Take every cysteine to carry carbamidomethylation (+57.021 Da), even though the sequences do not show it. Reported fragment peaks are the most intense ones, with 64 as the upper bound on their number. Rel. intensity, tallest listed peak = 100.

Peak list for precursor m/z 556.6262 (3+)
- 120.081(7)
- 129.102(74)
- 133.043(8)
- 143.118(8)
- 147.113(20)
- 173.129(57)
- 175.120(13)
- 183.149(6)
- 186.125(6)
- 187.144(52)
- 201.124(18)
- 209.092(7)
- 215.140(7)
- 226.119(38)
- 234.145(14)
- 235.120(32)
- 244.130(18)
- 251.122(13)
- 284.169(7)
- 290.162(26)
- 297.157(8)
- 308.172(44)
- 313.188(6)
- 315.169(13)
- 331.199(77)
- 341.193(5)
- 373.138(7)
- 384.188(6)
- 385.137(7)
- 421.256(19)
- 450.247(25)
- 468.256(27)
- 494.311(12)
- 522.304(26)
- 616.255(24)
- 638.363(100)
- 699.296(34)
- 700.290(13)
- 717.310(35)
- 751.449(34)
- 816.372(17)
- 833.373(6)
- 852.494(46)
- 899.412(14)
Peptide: DKAN(deam)GETVTIGIHPSK
P(correct): 90%
Calculated mass: 1666.8526 Da
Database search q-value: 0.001
Source protein: 60S ribosomal protein L26, putative (BN1205_003390, B6KH63)
Location: 87-102
Measured neutral mass: 1666.857 Da
Marked peaks:
y6: 638.363
y3: 331.199
y1-H2O: 129.102
TV-CO internal: 173.129
TI-CO internal: 187.144
y8: 852.494
GIH internal: 308.172
b2-H2O: 226.119
b7: 717.310
y7: 751.449
b7-H2O: 699.296
HP internal: 235.120
y4: 468.256
y4-H2O: 450.247
b6: 616.255
y1: 147.113
IGIH internal: 421.256
b2: 244.130
TV internal: 201.124
b8: 816.372
b9-H2O: 899.412
y2: 234.145
b3: 315.169
b3-H2O: 297.157
TI internal: 215.140
AN(deam)GE internal: 373.138
y3-H2O: 313.188

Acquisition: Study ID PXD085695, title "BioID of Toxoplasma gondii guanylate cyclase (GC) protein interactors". The origin of the sample is Toxoplasma gondii RH. Experimental condition: strain: RH; material: tachyzoites (purified from human foreskin fibroblasts); treatment: biotin 160 µM; time: 18 h; medium: D10 medium on human foreskin fibroblasts; extract: streptavidin pull-down of biotinylated proteins, on-bead trypsin digest. The protease used was trypsin. The instrument used was Q Exactive.